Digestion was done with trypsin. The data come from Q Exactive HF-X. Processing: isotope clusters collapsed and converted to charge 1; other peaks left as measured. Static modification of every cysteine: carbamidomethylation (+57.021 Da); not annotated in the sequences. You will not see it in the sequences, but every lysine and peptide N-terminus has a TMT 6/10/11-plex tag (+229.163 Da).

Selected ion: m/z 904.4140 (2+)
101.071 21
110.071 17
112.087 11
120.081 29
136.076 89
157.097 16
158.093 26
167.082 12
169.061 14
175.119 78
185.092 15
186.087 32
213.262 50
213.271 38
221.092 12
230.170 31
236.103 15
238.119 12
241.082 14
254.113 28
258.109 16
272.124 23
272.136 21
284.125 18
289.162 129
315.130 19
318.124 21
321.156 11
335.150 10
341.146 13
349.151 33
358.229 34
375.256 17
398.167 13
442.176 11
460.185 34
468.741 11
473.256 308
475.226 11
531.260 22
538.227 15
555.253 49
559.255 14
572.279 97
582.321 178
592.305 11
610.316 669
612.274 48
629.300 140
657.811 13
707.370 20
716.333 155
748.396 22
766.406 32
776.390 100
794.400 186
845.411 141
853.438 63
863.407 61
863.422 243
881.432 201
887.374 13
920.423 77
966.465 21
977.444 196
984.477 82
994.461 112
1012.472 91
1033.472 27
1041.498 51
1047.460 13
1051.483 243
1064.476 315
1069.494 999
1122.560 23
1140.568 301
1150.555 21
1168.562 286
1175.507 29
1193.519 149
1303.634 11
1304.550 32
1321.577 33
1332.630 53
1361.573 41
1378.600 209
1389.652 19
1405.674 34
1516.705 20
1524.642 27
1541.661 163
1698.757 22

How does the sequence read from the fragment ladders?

A neutral mass of 1806.813 Da follows from the precursor at m/z 904.4140 with charge 2+.

b series from the N-terminal end, starting value H+ (1.007):
b1 358.229: +357.222 = Q with the terminal +229.16
b2 473.256: +115.027 = D
b3 610.316: +137.060 = H
b4 707.370: +97.054 = P
b5 794.400: +87.030 = S
b6 881.432: +87.032 = S
b7 1012.472: +131.040 = M
b8 1069.494: +57.022 = G
b9 1168.562: +99.068 = V
b? 1516.705: +348.143 = a stretch of undetermined residues
Between the last b ion and the whole peptide (MH+ - H2O): 273.11 = tentatively C(+57.02) + L/I, or S + W, order unknown

Reading, N- to C-terminus: QDHPSSMGV<348.143><273.11> (unresolved stretches are given as masses).

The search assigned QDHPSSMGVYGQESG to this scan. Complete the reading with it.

The gap of 348.143 is YGQ, calculated 348.143.
The gap of 273.11 is ESG, calculated 273.096.
The whole peptide comes to 1806.805 Da, against 1806.813 measured.

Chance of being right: 90%
Matched peaks: 358.229 b1; 473.256 b2; 610.316 b3; 707.370 b4; 794.400 b5; 881.432 b6; 1012.472 b7; 1069.494 b8; 1168.562 b9; 1516.705 b12; 592.305 b3-H2O; 776.390 b5-H2O; 863.422 b6-H2O; 994.461 b7-H2O; 1051.483 b8-H2O; 1150.555 b9-H2O; 582.321 a3; 766.406 a5; 853.438 a6; 984.477 a7; 1041.498 a8; 1140.568 a9; 157.097 internal-GV; 158.093 internal-GQ-CO; 167.082 internal-PS-H2O; 185.092 internal-PS; 186.087 internal-GQ; 221.092 internal-YG; 254.113 internal-PSS-H2O; 258.109 internal-QE; 272.124 internal-PSS; 315.130 internal-GQE; 349.151 internal-YGQ; 460.185 internal-PSSMG; 559.255 internal-PSSMGV; 101.071 immonium Q; 110.071 immonium H; 136.076 immonium Y; 230.170 tag ion